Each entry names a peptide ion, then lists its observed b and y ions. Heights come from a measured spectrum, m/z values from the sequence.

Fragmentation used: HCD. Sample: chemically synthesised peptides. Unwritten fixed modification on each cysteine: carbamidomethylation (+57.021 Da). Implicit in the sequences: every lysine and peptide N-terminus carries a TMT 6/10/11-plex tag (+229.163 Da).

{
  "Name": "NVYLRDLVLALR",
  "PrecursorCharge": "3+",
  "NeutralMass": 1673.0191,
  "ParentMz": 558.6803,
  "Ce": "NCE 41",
  "ms2": [[175.119,1000,"y(1)"],[288.203,90,"y(2)"],[344.213,270,"b(1)"],[359.240,190,"y(3)"],[438.269,130,"b(5)^2+"],[443.282,590,"b(2)"],[472.324,460,"y(4)"],[478.306,30,"y(8)^2+"],[495.782,450,"b(6)^2+"],[534.848,50,"y(9)^2+"],[552.324,280,"b(7)^2+"],[571.393,350,"y(5)"],[601.858,590,"b(8)^2+"],[606.345,560,"b(3)"],[616.380,70,"y(10)^2+"],[658.400,640,"b(9)^2+"],[665.914,100,"y(11)^2+"],[684.477,370,"y(6)"],[693.919,640,"b(10)^2+"],[719.429,190,"b(4)"],[750.461,150,"b(11)^2+"],[799.504,320,"y(7)"],[1202.709,40,"b(8)"],[1315.794,20,"b(9)"]]
}

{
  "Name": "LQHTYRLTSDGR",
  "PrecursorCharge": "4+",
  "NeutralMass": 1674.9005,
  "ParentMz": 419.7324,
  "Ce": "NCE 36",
  "ms2": [[175.119,280,"y(1)"],[232.140,1000,"y(2)"],[304.690,70,"b(3)^2+"],[343.254,620,"b(1)"],[343.533,10,"b(6)^3+"],[347.167,110,"y(3)"],[355.213,50,"b(4)^2+"],[402.539,40,"y(10)^3+"],[402.720,60,"y(7)^2+"],[434.199,180,"y(4)"],[436.745,30,"b(5)^2+"],[471.313,760,"b(2)"],[484.251,260,"y(8)^2+"],[501.270,20,"b(11)^3+"],[514.796,20,"b(6)^2+"],[534.775,510,"y(9)^2+"],[603.305,100,"y(10)^2+"],[608.372,40,"b(3)"],[648.331,170,"y(6)"],[667.334,30,"y(11)^2+"]]
}

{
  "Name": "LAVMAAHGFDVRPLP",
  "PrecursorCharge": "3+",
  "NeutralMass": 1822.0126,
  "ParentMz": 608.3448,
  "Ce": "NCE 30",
  "ms2": [[116.071,220,"y(1)"],[326.207,50,"y(3)"],[414.291,60,"b(2)"],[462.270,390,"b(7)^2+"],[482.309,40,"y(4)"],[490.781,450,"b(8)^2+"],[513.360,190,"b(3)"],[519.280,670,"y(9)^2+"],[554.799,80,"y(10)^2+"],[564.315,130,"b(9)^2+"],[581.377,630,"y(5)"],[621.829,750,"b(10)^2+"],[644.400,300,"b(4)"],[671.363,50,"b(11)^2+"],[696.404,140,"y(6)"],[715.437,480,"b(5)"],[740.890,90,"y(14)^2+"],[749.414,80,"b(12)^2+"],[786.474,940,"b(6)"],[843.472,210,"y(7)"],[854.482,140,"b(14)^2+"],[900.494,1000,"y(8)"],[1037.553,140,"y(9)"],[1179.627,50,"y(11)"]]
}

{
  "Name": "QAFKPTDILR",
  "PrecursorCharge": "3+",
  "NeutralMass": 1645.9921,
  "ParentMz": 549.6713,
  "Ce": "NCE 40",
  "ms2": [[120.081,30,"Imm-F"],[175.119,670,"y(1)"],[288.203,50,"y(2)"],[358.229,230,"b(1)"],[401.287,580,"y(3)"],[429.266,160,"b(2)"],[467.300,340,"b(4)^2+"],[516.314,40,"y(4)"],[536.340,30,"y(7)^2+"],[566.350,40,"b(6)^2+"],[576.334,110,"b(3)"],[609.874,40,"y(8)^2+"],[617.362,20,"y(5)"],[623.863,1000,"b(7)^2+"],[645.393,110,"y(9)^2+"],[680.405,100,"b(8)^2+"],[714.414,220,"y(6)"],[736.948,80,"b(9)^2+"],[1071.672,20,"y(7)"],[1218.741,10,"y(8)"],[1246.720,10,"b(7)"],[1289.778,30,"y(9)"]]
}

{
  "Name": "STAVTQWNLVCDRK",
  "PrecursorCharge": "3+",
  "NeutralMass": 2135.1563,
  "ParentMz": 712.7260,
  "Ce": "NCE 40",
  "ms2": [[266.692,470,"y(2)^2+"],[317.202,310,"b(1)"],[324.206,70,"y(3)^2+"],[376.276,1000,"y(1)"],[418.250,340,"b(2)"],[489.287,760,"b(3)"],[510.297,60,"y(6)^2+"],[532.377,260,"y(2)"],[567.319,120,"y(7)^2+"],[588.355,790,"b(4)"],[660.358,130,"y(8)^2+"],[689.403,420,"b(5)"],[774.911,120,"y(10)^2+"],[807.434,160,"y(4)"],[817.462,690,"b(6)"],[824.446,110,"y(11)^2+"],[906.503,190,"y(5)"],[910.488,90,"y(13)^2+"],[1003.541,190,"b(7)"],[1019.587,140,"y(6)"],[1117.584,220,"b(8)"],[1133.630,260,"y(7)"],[1319.709,170,"y(8)"],[1548.815,150,"y(10)"]]
}

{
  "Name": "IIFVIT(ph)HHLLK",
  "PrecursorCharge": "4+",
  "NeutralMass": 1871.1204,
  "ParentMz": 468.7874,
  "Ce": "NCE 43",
  "ms2": [[343.254,1000,"b(1)"],[370.255,190,"y(4)^2+"],[376.276,500,"y(1)"],[438.784,60,"y(5)^2+"],[456.338,1000,"b(2)"],[489.360,630,"y(2)"],[602.444,540,"y(3)"],[603.407,430,"b(3)"],[702.475,70,"b(4)"],[739.503,230,"y(4)"]]
}

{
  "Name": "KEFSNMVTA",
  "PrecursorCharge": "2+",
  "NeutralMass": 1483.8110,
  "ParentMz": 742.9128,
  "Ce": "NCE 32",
  "ms2": [[191.103,100,"y(2)"],[475.789,80,"b(4)^2+"],[532.811,880,"b(5)^2+"],[587.428,30,"b(1)"],[598.331,1000,"b(6)^2+"],[647.865,460,"b(7)^2+"],[698.389,130,"b(8)^2+"],[716.471,20,"b(2)"],[863.539,20,"b(3)"],[950.571,10,"b(4)"],[1064.614,80,"b(5)"],[1195.655,50,"b(6)"],[1294.723,20,"b(7)"]]
}

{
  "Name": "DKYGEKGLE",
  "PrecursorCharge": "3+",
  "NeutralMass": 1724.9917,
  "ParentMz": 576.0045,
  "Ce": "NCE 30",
  "ms2": [[148.060,167,"y(1)"],[345.197,1000,"b(1)"],[351.731,528,"b(2)^2+"],[431.248,56,"y(6)^2+"],[433.263,500,"b(3)^2+"],[461.774,194,"b(4)^2+"],[526.295,750,"b(5)^2+"],[675.424,333,"y(4)"],[691.408,944,"y(8)^2+"],[789.977,56,"b(8)^2+"],[804.466,83,"y(5)"],[861.488,194,"y(6)"],[1024.551,167,"y(7)"]]
}

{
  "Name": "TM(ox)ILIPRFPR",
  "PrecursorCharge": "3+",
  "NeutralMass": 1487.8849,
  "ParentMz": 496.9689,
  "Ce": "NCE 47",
  "ms2": [[175.119,1000,"y(1)"],[210.124,27,"y(3)^2+"],[272.172,703,"y(2)"],[331.218,892,"b(1)"],[336.701,757,"y(5)^2+"],[393.243,189,"y(6)^2+"],[419.240,703,"y(3)"],[449.785,243,"y(7)^2+"],[478.253,729,"b(2)"],[506.327,216,"y(8)^2+"],[535.833,162,"b(7)^2+"],[575.341,54,"y(4)"],[591.337,406,"b(3)"],[672.394,622,"y(5)"],[704.421,81,"b(4)"],[785.478,135,"y(6)"],[898.562,108,"y(7)"],[1011.646,54,"y(8)"]]
}

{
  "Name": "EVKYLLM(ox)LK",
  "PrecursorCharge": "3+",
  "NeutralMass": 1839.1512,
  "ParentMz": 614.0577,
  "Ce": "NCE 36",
  "ms2": [[359.213,210,"b(1)"],[376.276,320,"y(1)"],[408.273,220,"b(3)^2+"],[458.281,100,"b(2)"],[489.360,270,"y(2)"],[489.805,500,"b(4)^2+"],[546.347,1000,"b(5)^2+"],[602.889,660,"b(6)^2+"],[636.395,110,"y(3)"],[676.407,140,"b(7)^2+"],[691.946,40,"y(7)^2+"],[732.949,60,"b(8)^2+"],[741.480,60,"y(8)^2+"],[749.479,130,"y(4)"],[815.539,40,"b(3)"],[862.563,30,"y(5)"],[978.602,40,"b(4)"],[1025.627,30,"y(6)"],[1091.687,70,"b(5)"],[1204.771,60,"b(6)"],[1464.890,100,"b(8)"]]
}

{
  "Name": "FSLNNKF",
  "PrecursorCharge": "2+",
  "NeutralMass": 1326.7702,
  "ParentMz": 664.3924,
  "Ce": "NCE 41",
  "ms2": [[377.239,800,"b(1)"],[464.271,1000,"b(2)"],[523.344,450,"y(2)"],[577.355,390,"b(3)"],[581.853,100,"b(6)^2+"],[637.387,440,"y(3)"],[691.398,550,"b(4)"],[751.430,430,"y(4)"],[805.441,510,"b(5)"],[864.514,290,"y(5)"],[951.546,580,"y(6)"]]
}

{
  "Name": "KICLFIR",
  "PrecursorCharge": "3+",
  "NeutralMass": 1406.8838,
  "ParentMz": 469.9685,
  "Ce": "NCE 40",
  "ms2": [[175.119,810,"y(1)"],[288.203,70,"y(2)"],[294.218,140,"b(1)^2+"],[350.760,240,"b(2)^2+"],[430.775,1000,"b(3)^2+"],[435.271,100,"y(3)"],[487.317,490,"b(4)^2+"],[548.355,90,"y(4)"],[560.851,220,"b(5)^2+"],[587.428,40,"b(1)"],[700.512,10,"b(2)"],[708.386,170,"y(5)"],[821.470,190,"y(6)"],[860.543,40,"b(3)"],[973.627,40,"b(4)"]]
}

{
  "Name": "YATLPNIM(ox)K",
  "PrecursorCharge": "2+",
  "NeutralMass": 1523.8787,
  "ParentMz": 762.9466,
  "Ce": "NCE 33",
  "ms2": [[376.276,300,"y(1)"],[393.234,370,"b(1)"],[424.249,90,"y(5)^2+"],[464.271,400,"b(2)"],[523.311,130,"y(2)"],[565.318,660,"b(3)"],[636.395,50,"y(3)"],[678.402,1000,"b(4)"],[750.438,60,"y(4)"],[847.491,650,"y(5)"],[889.498,100,"b(6)"],[960.575,100,"y(6)"],[1002.582,170,"b(7)"],[1061.623,90,"y(7)"],[1132.660,150,"y(8)"],[1149.618,100,"b(8)"]]
}

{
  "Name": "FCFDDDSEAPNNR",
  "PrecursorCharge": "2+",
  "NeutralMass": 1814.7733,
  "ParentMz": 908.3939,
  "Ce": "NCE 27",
  "ms2": [[175.119,200,"y(1)"],[289.162,60,"y(2)"],[377.239,330,"b(1)"],[500.258,280,"y(4)"],[537.269,170,"b(2)"],[571.295,740,"y(5)"],[684.338,90,"b(3)"],[700.337,40,"y(6)"],[787.369,1000,"y(7)"],[799.365,500,"b(4)"],[902.396,530,"y(8)"],[914.392,540,"b(5)"],[1017.423,370,"y(9)"],[1029.418,750,"b(6)"],[1116.451,60,"b(7)"],[1132.450,50,"y(10)"],[1245.493,360,"b(8)"],[1279.519,70,"y(11)"],[1316.530,300,"b(9)"],[1439.549,140,"y(12)"],[1527.626,20,"b(11)"]]
}